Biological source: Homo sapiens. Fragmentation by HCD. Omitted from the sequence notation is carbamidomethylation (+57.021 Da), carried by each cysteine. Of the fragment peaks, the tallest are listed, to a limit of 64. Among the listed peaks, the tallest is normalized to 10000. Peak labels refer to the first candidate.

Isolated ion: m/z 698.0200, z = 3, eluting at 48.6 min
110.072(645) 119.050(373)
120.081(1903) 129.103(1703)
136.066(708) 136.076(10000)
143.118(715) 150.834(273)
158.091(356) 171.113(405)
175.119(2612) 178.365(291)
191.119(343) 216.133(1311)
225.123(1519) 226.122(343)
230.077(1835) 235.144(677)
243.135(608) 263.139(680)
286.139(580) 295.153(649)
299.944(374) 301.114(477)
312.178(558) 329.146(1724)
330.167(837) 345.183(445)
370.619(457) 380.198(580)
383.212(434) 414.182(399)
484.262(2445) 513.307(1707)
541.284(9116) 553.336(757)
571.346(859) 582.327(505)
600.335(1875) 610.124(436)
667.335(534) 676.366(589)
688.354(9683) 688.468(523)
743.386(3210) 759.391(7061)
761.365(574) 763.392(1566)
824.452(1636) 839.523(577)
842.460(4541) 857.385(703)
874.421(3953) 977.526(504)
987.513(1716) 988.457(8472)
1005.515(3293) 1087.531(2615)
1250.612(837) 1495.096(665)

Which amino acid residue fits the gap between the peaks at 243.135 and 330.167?
Taking the difference yields 87.032, in agreement with serine (S), residue mass 87.032.

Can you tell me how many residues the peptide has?
A total of 19 residues.

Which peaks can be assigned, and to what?
110.072 → H immonium
120.081 → F immonium
136.076 → Y immonium
143.118 → int. LG-CO
158.091 → y1-NH3
171.113 → int. LG
175.119 → y1
216.133 → int. SK
225.123 → b2-H2O
230.077 → int. ND
235.144 → int. VY-CO
243.135 → b2
263.139 → int. VY
286.139 → int. LGD
295.153 → y2-NH3
301.114 → int. NDA
312.178 → y2
329.146 → int. VND
330.167 → b3
380.198 → y7 2+
383.212 → y3
484.262 → y4
541.284 → y5
553.336 → b5-H2O
571.346 → b5
667.335 → b12 2+
688.354 → y6
743.386 → b7
759.391 → y7
761.365 → y14 2+
824.452 → b8-H2O
842.460 → b8
857.385 → y8-NH3
874.421 → y8
977.526 → a9
987.513 → b9-H2O
988.457 → y9
1005.515 → b9
1087.531 → y10

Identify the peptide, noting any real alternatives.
{"[Acetyl]-SLSKLGDVYVNDAFGTAHR": 0.99}

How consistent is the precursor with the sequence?
Expected m/z 698.0201; deviation -0.2 ppm.

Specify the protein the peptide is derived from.
Phosphoglycerate kinase 1 (PGK1, P00558), residues 153 to 171 (shared; other genes: 1).